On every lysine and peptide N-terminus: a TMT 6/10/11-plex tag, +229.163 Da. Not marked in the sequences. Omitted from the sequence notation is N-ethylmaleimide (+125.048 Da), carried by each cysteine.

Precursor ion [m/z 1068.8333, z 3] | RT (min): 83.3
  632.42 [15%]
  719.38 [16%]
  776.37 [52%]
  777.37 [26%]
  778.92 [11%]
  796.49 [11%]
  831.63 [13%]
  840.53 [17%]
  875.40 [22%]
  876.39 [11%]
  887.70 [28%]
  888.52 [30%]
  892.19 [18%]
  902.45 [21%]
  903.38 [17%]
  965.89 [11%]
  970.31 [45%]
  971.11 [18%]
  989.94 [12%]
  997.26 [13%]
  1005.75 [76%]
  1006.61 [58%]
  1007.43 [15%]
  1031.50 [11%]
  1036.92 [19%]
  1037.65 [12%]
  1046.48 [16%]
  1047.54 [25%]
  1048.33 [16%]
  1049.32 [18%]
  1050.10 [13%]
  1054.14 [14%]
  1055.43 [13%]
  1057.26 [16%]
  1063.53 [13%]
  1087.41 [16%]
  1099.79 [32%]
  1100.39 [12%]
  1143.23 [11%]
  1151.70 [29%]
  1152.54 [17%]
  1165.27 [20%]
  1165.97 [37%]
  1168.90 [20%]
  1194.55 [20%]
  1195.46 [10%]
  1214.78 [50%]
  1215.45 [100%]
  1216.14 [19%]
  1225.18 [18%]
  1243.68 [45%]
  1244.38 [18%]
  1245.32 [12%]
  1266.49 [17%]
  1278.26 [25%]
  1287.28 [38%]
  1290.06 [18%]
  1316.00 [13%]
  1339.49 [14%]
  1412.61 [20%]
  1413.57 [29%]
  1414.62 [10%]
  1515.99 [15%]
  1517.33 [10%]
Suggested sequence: FSHDADPEVSYN(+0.98)SIFAMGMVGSGTNNAR
ID confidence: 0.55
Alternative assignments: FSHDADPEVSYNSIFAMGMVGSGTNNAR with an M+1 precursor, 0.25
Measured neutral mass: 3203.478 Da
What each peak is for the leading candidate:
  632.42 [15%] y6
  719.38 [16%] y7
  776.37 [52%] y8
  777.37 [26%] y8 iso1
  778.92 [11%] ?
  796.49 [11%] ?
  831.63 [13%] ?
  840.53 [17%] b13^2
  875.40 [22%] y9
  876.39 [11%] y9 iso1
  887.70 [28%] ?
  888.52 [30%] ?
  892.19 [18%] ?
  902.45 [21%] b6
  903.38 [17%] ?
  965.89 [11%] ?
  970.31 [45%] b15^2
  971.11 [18%] ?
  989.94 [12%] y19^2
  997.26 [13%] ?
  1005.75 [76%] b16^2
  1006.61 [58%] ?
  1007.43 [15%] ?
  1031.50 [11%] ?
  1036.92 [19%] ?
  1037.65 [12%] ?
  1046.48 [16%] y11-NH3
  1047.54 [25%] ?
  1048.33 [16%] ?
  1049.32 [18%] ?
  1050.10 [13%] ?
  1054.14 [14%] ?
  1055.43 [13%] ?
  1057.26 [16%] ?
  1063.53 [13%] y11
  1087.41 [16%] ?
  1099.79 [32%] b18^2
  1100.39 [12%] ?
  1143.23 [11%] ?
  1151.70 [29%] ?
  1152.54 [17%] ?
  1165.27 [20%] ?
  1165.97 [37%] b19^2
  1168.90 [20%] ?
  1194.55 [20%] y12
  1195.46 [10%] y12 iso1
  1214.78 [50%] ?
  1215.45 [100%] b20^2
  1216.14 [19%] ?
  1225.18 [18%] ?
  1243.68 [45%] b21^2
  1244.38 [18%] ?
  1245.32 [12%] ?
  1266.49 [17%] ?
  1278.26 [25%] b22-H2O^2
  1287.28 [38%] b22^2
  1290.06 [18%] ?
  1316.00 [13%] ?
  1339.49 [14%] ?
  1412.61 [20%] y14
  1413.57 [29%] ?
  1414.62 [10%] ?
  1515.99 [15%] b27^2
  1517.33 [10%] ?

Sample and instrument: The material is from Mus musculus. For digestion, trypsin was used. Measured on LTQ Orbitrap Velos (CID). Expect fragment mass errors of up to 0.5 m/z.